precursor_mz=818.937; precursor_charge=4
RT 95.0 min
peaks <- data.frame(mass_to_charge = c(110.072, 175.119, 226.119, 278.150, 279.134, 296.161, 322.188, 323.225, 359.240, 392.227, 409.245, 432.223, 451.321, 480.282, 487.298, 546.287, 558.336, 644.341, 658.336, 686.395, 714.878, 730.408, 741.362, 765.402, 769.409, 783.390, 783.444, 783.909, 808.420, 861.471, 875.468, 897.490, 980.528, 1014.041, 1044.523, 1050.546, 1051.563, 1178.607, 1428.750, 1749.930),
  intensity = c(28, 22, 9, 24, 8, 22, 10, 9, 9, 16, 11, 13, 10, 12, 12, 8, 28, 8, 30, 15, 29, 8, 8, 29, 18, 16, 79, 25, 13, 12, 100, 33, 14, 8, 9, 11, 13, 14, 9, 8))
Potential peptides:
1) [TMTpro]-C[Carbamidomethyl]ITELEQHLHAIPPTLAM[Oxidation]NPQAQALR 99%
PTMs: a TMTpro tag on the N-terminus, carbamidomethylation on C1 and oxidation on M18
Formula: C136[13C]7H235N39[15N]2O42S2
Intensity explained: 79%
Bonds covered: 15 of 25
Organism: Homo sapiens
Residues whose order the peaks leave open: C1-E4, L5-E6, H10-A11, P13-A17, A24-L25
Assigned peaks: 875.468 -> b12++, 783.444 -> y7+, 897.490 -> y8+, 658.336 -> b8++, 714.878 -> b9++, 110.072 -> immonium H, 558.336 -> y5+, 278.150 -> internal PPT-H2O, 175.119 -> y1+, 296.161 -> internal PPT, 392.227 -> y7++, 686.395 -> y6+, 1178.607 -> b7+, 980.528 -> y9-CH4SO+, 1051.563 -> y10-CH4SO+, 808.420 -> b4+, 487.298 -> y4+, 480.282 -> internal PPTLA, 1050.546 -> b6+, 409.245 -> internal IPPT, 322.188 -> internal LHA, 1044.523 -> y9+, 1428.750 -> b9+, 359.240 -> y3+, 226.119 -> internal PQ, 1749.930 -> b12+, 546.287 -> b11+++, 1014.041 -> b15-H2O++

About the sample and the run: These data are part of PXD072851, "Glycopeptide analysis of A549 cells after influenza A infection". Host proteins cross-linked to influenza A haemagglutinin were knocked down by siRNA in A549 cells, and the effect on the host proteome and on haemagglutinin glycosylation after infection was measured. Full proteome and glycopeptide-enriched samples were TMT-labelled, pooled and pre-fractionated before LC-MS/MS; these runs are full-proteome fractions of one TMT set. Experimental condition: organism: Homo sapiens; influenza A virus; strain: A549; material: cells; fraction: F13. Proteins were proteolysed with trypsin. The fragments were produced by HCD.